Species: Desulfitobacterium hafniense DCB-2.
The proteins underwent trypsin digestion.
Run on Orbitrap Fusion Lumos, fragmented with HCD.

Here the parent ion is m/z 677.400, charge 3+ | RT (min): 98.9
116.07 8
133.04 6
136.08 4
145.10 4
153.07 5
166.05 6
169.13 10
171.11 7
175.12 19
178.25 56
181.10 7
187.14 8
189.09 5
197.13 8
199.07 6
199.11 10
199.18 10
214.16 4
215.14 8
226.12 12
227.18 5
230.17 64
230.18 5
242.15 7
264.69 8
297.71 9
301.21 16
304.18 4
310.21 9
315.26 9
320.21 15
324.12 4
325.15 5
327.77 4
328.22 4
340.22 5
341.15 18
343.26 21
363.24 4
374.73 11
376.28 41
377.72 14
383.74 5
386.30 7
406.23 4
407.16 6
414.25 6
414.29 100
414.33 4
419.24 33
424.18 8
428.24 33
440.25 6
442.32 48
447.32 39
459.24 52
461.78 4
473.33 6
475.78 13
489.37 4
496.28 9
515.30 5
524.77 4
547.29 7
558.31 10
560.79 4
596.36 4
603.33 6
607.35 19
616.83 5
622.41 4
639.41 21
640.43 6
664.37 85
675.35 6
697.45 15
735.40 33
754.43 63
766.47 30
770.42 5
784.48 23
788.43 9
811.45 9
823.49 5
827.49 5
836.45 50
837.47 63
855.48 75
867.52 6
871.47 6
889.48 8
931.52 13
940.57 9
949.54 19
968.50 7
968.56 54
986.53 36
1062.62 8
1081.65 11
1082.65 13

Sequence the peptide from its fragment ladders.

At charge 3+, a precursor m/z of 677.400 gives a neutral mass of 2029.178 Da.

y ladder as read from the C-terminus, with water plus a proton (19.018) as the base:
y1 376.28: +357.26 = K(+229.16)
y2 447.32: +71.04 = A
y3 607.35: +160.03 = C(+57.02)
y4 664.37: +57.02 = G
y5 735.40: +71.03 = A
y6 836.45: +101.05 = T
y7 949.54: +113.09 = L/I
y8 1062.62: +113.08 = L/I
From the last y ion to the whole peptide (MH+): 967.57 = a gap, not read here

b fragments, read from the N-terminus, starting with one proton (1.007):
b1 301.21: +300.20 = A with the terminal +229.16
b2 414.29: +113.08 = L/I
b4 639.41: +225.12 = a gap that may be P + Q (this step gives no order)
b5 754.43: +115.02 = D
b6 855.48: +101.05 = T
b7 968.56: +113.08 = L/I
b8 1081.65: +113.09 = L/I

So far the sequence reads [TMT6plex]-AL(225.12 Da)DTLLLTAGC[Carbamidomethyl]AK[TMT6plex], with masses in place of the unread parts. Leu and Ile weigh the same, so both are written L.

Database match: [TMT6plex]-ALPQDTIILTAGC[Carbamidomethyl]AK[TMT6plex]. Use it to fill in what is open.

225.12: PQ, 225.111 by calculation
Total: 2029.165 Da calculated, 2029.178 Da from the precursor.

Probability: 0.99
Identified fragments: 376.28 (y1) | 447.32 (y2) | 607.35 (y3) | 304.18 (y3^2+) | 664.37 (y4) | 735.40 (y5) | 836.45 (y6) | 949.54 (y7) | 1062.62 (y8) | 301.21 (b1) | 414.29 (b2) | 639.41 (b4) | 754.43 (b5) | 855.48 (b6) | 968.56 (b7) | 1081.65 (b8) | 837.47 (b6-H2O) | 386.30 (a2) | 827.49 (a6) | 940.57 (a7) | 187.14 (internal TI-CO) | 197.13 (internal TI-H2O) | 199.18 (internal II-CO) | 215.14 (internal TI) | 226.12 (internal PQ) | 227.18 (internal II) | 310.21 (internal TII-H2O) | 328.22 (internal TII) | 341.15 (internal PQD) | 133.04 (immonium C(cam)) | 230.17 (tag ion) | 1082.65 (b8 13C)